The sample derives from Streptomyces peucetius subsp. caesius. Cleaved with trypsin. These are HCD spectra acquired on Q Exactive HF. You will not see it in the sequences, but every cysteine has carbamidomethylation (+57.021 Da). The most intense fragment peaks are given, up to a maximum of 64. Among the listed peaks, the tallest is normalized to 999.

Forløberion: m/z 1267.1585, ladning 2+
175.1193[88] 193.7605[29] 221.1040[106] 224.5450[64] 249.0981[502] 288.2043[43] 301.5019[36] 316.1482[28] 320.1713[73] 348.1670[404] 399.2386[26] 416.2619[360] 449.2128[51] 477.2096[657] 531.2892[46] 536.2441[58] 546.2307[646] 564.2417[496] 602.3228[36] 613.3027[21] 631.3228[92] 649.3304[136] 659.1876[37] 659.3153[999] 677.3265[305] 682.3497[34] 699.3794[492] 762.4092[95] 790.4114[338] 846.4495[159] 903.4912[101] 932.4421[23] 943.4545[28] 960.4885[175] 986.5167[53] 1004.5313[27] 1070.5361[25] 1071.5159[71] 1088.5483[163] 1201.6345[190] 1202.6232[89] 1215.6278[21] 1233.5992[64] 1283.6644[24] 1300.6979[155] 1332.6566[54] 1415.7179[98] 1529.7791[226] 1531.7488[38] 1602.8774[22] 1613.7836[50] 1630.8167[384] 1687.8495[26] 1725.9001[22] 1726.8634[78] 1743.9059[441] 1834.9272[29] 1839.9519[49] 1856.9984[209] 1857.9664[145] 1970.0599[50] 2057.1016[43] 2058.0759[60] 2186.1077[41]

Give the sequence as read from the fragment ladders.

For the precursor at m/z 1267.1585 in charge state 2+, the neutral mass is 2532.302 Da.

From the C-terminus, the y series, with water plus one proton (19.018) as its origin:
y1 175.1193: +156.1015 = R
y2 288.2043: +113.0850 = L/I
y3 416.2619: +128.0576 = Q
y4 531.2892: +115.0273 = D
y5 602.3228: +71.0336 = A
y6 699.3794: +97.0566 = P
y7 846.4495: +147.0701 = F
y8 960.4885: +114.0390 = N
y9 1088.5483: +128.0598 = Q
y10 1201.6345: +113.0862 = L/I
y11 1300.6979: +99.0634 = V
y12 1415.7179: +115.0200 = D
y13 1529.7791: +114.0612 = N
y14 1630.8167: +101.0376 = T
y15 1743.9059: +113.0892 = L/I
y16 1856.9984: +113.0925 = L/I
y18 2057.1016: +200.1032 = a gap consistent with L/I + S, or T + V
From the final y ion to the full peptide (MH+): 476.21 = a gap (residues unknown)

Starting from a proton (1.007), the b series reads from the N-terminus:
b2 249.0981: +248.0908 = a gap consistent with M(+15.99) + T
b3 348.1670: +99.0689 = V
b4 477.2096: +129.0426 = E
b5 564.2417: +87.0321 = S
b6 677.3265: +113.0848 = L/I
b7 790.4114: +113.0849 = L/I
b8 903.4912: +113.0798 = L/I
b9 1004.5313: +101.0401 = T
b11 1233.5992: +229.0679 = a gap consistent with D + N
b ion 1687.8495: +454.2503 = a gap (residues unknown)
b ion 1834.9272: +147.0777 = F

Reading, N- to C-terminus: (248.0908 Da)VESLLLTNDVLQNFPADQLR (unresolved stretches are given as masses). I and L are not distinguished.

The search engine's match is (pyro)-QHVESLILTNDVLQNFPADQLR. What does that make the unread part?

248.0908: (pyro)-QH, 248.091 by calculation
Peptide mass: 2532.297 Da (calculated).

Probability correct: 0.99
What each peak is: y1 = 175.1193; a2 = 221.1040; b2 = 249.0981; y2 = 288.2043; int(VES) = 316.1482; a3 = 320.1713; b3 = 348.1670; y3-NH3 = 399.2386; y3 = 416.2619; a4 = 449.2128; b4 = 477.2096; y4 = 531.2892; a5 = 536.2441; b5-H2O = 546.2307; b5 = 564.2417; y5 = 602.3228; a6 = 649.3304; b6-H2O = 659.3153; b6 = 677.3265; y6-NH3 = 682.3497; y6 = 699.3794; a7 = 762.4092; b7 = 790.4114; y7 = 846.4495; b8 = 903.4912; y8-NH3 = 943.4545; y8 = 960.4885; b9-H2O = 986.5167; b9 = 1004.5313; y9-H2O = 1070.5361; y9-NH3 = 1071.5159; y9 = 1088.5483; y10 = 1201.6345; y21-H2O^2 = 1202.6232; b11 = 1233.5992; y11-NH3 = 1283.6644; y11 = 1300.6979; y12 = 1415.7179; y13 = 1529.7791; y14-NH3 = 1613.7836; y14 = 1630.8167; b15 = 1687.8495; y15-H2O = 1725.9001; y15-NH3 = 1726.8634; y15 = 1743.9059; b16 = 1834.9272; y16-NH3 = 1839.9519; y16 = 1856.9984; y17 = 1970.0599; y18 = 2057.1016